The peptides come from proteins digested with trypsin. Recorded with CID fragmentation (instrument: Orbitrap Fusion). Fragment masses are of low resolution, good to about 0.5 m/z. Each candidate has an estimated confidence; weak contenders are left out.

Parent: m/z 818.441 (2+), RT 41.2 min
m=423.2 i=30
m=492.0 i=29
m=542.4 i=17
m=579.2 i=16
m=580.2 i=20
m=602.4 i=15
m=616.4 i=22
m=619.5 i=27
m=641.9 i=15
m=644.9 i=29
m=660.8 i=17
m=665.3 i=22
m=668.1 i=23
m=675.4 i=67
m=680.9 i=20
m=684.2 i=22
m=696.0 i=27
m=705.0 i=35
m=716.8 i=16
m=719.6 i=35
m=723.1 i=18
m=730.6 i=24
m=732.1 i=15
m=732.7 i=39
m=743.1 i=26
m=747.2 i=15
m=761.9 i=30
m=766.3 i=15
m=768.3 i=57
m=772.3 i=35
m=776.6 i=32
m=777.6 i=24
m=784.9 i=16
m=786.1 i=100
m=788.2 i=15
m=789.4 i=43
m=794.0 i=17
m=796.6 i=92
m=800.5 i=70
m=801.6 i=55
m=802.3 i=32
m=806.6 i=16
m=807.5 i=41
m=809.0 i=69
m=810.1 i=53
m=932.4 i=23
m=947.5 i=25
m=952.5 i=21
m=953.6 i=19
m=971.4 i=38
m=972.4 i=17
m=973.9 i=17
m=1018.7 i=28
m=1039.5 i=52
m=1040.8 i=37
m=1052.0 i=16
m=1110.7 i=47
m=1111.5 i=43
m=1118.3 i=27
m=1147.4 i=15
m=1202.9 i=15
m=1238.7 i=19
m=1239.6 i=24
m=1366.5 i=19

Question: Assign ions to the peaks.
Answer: y(6) at 619.5; y(8) +GI at 789.4; y(9) +Y at 952.5; y(10) +S at 1039.5; y(11) +A at 1110.7; y(12) +K at 1238.7; y(14)++ +AQ at 719.6; y(15)++ +P at 768.3; y(6)-NH3 at 602.4; b(6)-NH3 at 580.2; y(13)++ or b(7) at 684.2

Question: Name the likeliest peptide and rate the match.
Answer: TPAQKASYGIGLNMGK
ID confidence: very strong, 99%

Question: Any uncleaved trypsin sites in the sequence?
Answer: Yes; the enzyme missed 1, after K5.

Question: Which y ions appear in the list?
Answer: y6, y8, y9, y10, y11, y12, y14 and y15.

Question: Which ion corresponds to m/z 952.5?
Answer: m/z 952.5 is assigned as y(9), that is, the last 9 residues (YGIGLNMGK), charge 1+.